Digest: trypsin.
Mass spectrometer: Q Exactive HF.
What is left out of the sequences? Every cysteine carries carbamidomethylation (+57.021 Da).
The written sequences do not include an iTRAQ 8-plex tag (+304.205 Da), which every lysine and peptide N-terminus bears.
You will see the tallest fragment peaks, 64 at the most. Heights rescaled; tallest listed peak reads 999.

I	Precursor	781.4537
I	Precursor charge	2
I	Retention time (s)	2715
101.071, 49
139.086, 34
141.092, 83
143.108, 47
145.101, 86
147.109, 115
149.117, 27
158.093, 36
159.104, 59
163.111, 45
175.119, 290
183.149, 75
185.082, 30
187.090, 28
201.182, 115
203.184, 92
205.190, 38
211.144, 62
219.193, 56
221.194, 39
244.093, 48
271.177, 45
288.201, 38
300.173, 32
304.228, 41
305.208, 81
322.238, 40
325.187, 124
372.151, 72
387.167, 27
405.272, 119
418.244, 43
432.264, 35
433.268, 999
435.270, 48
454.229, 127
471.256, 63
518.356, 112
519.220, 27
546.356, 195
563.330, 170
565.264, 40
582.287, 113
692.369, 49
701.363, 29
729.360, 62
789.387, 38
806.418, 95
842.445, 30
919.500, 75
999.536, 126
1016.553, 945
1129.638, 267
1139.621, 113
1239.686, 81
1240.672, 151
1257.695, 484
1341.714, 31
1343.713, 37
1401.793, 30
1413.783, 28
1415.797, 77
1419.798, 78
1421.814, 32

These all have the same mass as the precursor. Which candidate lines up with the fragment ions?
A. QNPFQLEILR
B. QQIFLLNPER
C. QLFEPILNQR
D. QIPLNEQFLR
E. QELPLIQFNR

Choice D, QIPLNEQFLR. The number of matched b and y ions is 5 for A, 3 for B, 5 for C, 11 for D and 3 for E.

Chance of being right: 99%
Explained peaks: 101.071 imm Q, 158.093 y1-NH3, 175.119 y1, 183.149 IP-CO internal, 211.144 IP internal, 244.093 NE internal, 271.177 y2-NH3, 288.201 y2, 325.187 PLN internal, 372.151 NEQ internal, 405.272 a1, 418.244 y3-NH3, 433.268 b1, 435.270 y3, 454.229 PLNE internal, 518.356 a2, 519.220 NEQF internal, 546.356 b2, 563.330 y4, 582.287 PLNEQ internal, 692.369 y5, 729.360 PLNEQF internal, 789.387 y6-NH3, 806.418 y6, 919.500 y7, 999.536 y8-NH3, 1016.553 y8, 1129.638 y9